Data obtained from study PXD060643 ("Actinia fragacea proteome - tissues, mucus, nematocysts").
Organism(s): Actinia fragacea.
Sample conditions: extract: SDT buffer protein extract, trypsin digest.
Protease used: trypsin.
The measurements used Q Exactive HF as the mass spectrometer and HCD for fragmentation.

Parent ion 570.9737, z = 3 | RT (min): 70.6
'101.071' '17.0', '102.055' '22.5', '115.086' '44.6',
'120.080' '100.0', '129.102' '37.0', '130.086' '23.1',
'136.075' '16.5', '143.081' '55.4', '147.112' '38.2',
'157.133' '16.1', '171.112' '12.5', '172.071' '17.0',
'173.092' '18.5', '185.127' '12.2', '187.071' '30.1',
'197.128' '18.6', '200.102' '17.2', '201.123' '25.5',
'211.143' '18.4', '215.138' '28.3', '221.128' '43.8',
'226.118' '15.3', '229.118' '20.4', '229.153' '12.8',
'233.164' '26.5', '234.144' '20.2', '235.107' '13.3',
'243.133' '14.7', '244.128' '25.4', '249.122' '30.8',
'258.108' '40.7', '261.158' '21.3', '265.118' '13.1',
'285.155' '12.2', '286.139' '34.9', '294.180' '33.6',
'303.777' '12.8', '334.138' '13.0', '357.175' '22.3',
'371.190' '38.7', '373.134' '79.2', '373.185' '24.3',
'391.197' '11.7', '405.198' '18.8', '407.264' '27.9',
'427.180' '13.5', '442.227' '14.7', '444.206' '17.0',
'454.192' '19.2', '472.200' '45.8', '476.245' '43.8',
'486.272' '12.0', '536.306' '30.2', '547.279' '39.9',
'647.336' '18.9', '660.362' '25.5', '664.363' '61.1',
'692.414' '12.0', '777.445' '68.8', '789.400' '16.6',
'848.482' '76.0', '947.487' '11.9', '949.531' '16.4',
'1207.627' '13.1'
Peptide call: AATFIGNSTAIQELFK, probability 99%
Modified residues: none; Calculated monoisotopic mass: 1709.8988 Da; Matched intensity: 48%; Bonds covered: 12 of 15; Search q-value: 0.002; Protein: Tubulin beta chain (LOC116303497, A0A6P8IPW0); Position in protein: 364-379; Observed mass: 1709.899 Da
Annotated peaks:
  147.112 y1
  294.180 y2
  407.264 y3
  536.306 y4
  664.363 y5
  777.445 y6
  848.482 y7
  949.531 y8
  1207.627 y11
  143.081 b2
  244.128 b3
  391.197 b4
  129.102 y1-H2O
  130.086 y1-NH3
  647.336 y5-NH3
  226.118 b3-H2O
  373.185 b4-H2O
  486.272 b5-H2O
  115.086 a2
  285.155 int IGN
  371.190 int IQE
  442.227 int AIQE
  101.071 immonium Q
  102.055 immonium E
  120.080 immonium F